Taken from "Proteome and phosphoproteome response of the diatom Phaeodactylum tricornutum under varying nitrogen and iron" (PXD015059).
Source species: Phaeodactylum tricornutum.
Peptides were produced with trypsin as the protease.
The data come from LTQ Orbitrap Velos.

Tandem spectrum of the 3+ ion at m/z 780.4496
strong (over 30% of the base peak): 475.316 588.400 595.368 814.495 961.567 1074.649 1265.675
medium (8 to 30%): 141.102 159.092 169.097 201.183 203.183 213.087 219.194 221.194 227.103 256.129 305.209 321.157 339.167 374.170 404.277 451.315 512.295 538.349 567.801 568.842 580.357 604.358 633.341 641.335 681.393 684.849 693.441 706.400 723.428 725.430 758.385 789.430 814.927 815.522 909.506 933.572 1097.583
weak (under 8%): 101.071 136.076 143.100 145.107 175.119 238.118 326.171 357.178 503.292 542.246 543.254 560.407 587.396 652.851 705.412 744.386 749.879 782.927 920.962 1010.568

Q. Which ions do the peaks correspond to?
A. 451.315: y1; 538.349: y2; 595.368: y3; 723.428: y4; 909.506: y5; 1097.583: y7; 1265.675: y9; 633.341: y9²⁺; 404.277: b1; 475.316: b2; 588.400: b3; 814.495: b5; 961.567: b6; 1074.649: b7; 705.412: y4-H2O; 706.400: y4-NH3; 560.407: a3; 933.572: a6; 141.102: int. PA-CO; 169.097: int. PA; 227.103: int. PE; 238.118: int. PAS-H2O; 256.129: int. PAS; 357.178: int. PAST; 374.170: int. PEF; 543.254: int. PASTW; 101.071: imm Q; 159.092: imm W; 305.209: tag ion

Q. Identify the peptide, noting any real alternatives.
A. [iTRAQ8plex]-VAIPEFIPASTWQGSK[iTRAQ8plex] (99%)